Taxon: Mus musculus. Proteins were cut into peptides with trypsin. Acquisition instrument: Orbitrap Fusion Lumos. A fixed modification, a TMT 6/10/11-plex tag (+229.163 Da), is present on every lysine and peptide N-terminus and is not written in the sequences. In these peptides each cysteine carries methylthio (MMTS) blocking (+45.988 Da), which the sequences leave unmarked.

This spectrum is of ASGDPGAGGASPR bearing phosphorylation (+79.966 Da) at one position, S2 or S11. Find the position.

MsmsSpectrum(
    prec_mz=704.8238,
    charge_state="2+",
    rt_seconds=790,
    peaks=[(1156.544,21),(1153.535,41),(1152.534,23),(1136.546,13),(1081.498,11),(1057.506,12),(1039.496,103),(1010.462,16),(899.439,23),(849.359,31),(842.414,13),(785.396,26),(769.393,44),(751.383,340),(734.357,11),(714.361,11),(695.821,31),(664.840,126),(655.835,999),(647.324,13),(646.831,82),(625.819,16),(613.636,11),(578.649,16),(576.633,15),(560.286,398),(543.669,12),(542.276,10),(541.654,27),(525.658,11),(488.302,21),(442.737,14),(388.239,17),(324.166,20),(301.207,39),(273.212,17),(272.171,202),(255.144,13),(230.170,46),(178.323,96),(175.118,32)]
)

On the basis of b4 at 560.286, b7 at 785.396 and y9 at 849.359, the site that fits is S11, not S2. The site of modification is S11; the peptide is ASGDPGAGGAS(ph)PR.

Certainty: very strong
Assignments: [(655.835, "parent-H3PO4²⁺"), (560.286, "b4"), (751.383, "y9-H3PO4"), (272.171, "y2"), (1039.496, "b11-H3PO4"), (230.170, "tag ion"), (301.207, "b1"), (175.118, "y1"), (849.359, "y9"), (695.821, "parent-H2O²⁺"), (785.396, "b7"), (899.439, "b9"), (388.239, "b2"), (273.212, "a1"), (1010.462, "y12-H3PO4"), (842.414, "b8"), (1136.546, "b12-H3PO4"), (255.144, "y2-NH3"), (714.361, "b6"), (542.276, "b4-H2O")]